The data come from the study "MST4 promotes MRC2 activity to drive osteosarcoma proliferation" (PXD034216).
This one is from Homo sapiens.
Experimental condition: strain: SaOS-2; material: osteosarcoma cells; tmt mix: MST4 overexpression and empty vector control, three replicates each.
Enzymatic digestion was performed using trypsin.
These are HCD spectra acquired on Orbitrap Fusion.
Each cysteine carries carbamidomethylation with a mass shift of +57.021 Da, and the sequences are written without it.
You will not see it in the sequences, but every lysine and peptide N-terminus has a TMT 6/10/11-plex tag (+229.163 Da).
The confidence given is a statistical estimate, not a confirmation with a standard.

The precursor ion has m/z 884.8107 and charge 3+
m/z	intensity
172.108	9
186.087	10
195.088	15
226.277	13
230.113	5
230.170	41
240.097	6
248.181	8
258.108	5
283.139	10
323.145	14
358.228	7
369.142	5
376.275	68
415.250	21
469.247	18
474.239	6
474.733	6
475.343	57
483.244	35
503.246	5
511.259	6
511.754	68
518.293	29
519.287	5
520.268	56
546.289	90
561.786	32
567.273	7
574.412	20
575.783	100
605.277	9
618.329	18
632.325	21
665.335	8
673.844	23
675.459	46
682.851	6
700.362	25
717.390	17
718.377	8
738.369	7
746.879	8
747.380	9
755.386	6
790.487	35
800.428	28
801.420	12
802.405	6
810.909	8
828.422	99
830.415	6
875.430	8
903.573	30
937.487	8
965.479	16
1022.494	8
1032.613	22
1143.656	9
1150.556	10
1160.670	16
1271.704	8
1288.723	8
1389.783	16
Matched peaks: 575.78 b10(2+), 828.42 b7, 546.29 b4, 376.28 y1, 511.75 b9(2+), 475.34 y2, 675.46 y4, 230.17 cleaved tag, 790.49 y5, 483.24 b8(2+), 903.57 y6, 518.29 a4, 800.43 a7, 700.36 b6, 673.84 b12-H2O(2+), 1032.61 y7, 632.33 b11(2+), 415.25 b3, 574.41 y3, 1160.67 y8, 1389.78 y10, 965.48 b8, 195.09 HG internal, 323.15 GQH internal, 186.09 GQ internal, 1150.56 b10, 283.14 PGQ internal, 747.38 b13(2+) 13C, 605.28 PGQHGQ internal, 1271.70 y9-NH3, 1022.49 b9, 810.91 b14(2+), 746.88 b13(2+), 937.49 a8, 875.43 b15(2+), 1288.72 y9, 738.37 b13-NH3(2+), 567.27 b10-NH3(2+), 358.23 b2, 682.85 b12(2+), 240.10 QE-H2O internal, 474.24 b8-H2O(2+), 474.73 b8-NH3(2+), 230.11 TQ internal, 503.25 b9-NH3(2+), 258.11 QE internal
Hits:
* GAGMPGQHGQITQQELDTVVK: very strong
Molecular formula: C108[13C]8H192N30[15N]2O36S; Precursor mass error: -0.2 ppm; Share of listed intensity explained: 82%; Taxon: Homo sapiens; Observed mass: 2651.410 Da; Residues whose order the peaks leave open: G1-A2, P5-G6